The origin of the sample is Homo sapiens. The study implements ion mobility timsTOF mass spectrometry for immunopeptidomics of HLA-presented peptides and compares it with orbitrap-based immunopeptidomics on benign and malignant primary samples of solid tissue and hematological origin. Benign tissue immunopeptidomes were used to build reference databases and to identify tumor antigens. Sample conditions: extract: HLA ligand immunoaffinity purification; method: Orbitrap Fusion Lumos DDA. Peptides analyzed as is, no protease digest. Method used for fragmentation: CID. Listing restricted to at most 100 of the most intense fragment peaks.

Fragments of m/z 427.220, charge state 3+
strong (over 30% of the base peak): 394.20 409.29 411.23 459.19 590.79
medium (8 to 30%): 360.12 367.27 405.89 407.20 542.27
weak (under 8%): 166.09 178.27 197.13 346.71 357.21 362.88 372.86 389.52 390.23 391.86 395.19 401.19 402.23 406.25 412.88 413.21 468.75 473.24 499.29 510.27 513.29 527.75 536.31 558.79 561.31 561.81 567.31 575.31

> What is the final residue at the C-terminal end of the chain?
L/I (leucine or isoleucine).

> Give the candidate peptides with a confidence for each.
VPM(+15.99)DERFRTL
Match confidence: very high

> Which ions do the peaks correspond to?
- y6 2+, 411.23
- y9 2+, 590.79
- y9 3+, 394.20
- b4, 459.19
- y8 2+, 542.27
- parent-CH4SO 3+, 405.89
- PM(+15.99)D internal, 360.12
- y9-CH4SO 2+, 558.79
- b4-CH4SO, 395.19
- y8-CH4SO 2+, 510.27
- y5 2+, 346.71
- y6-H2O 2+, 402.23
- b2, 197.13
- y7 2+, 468.75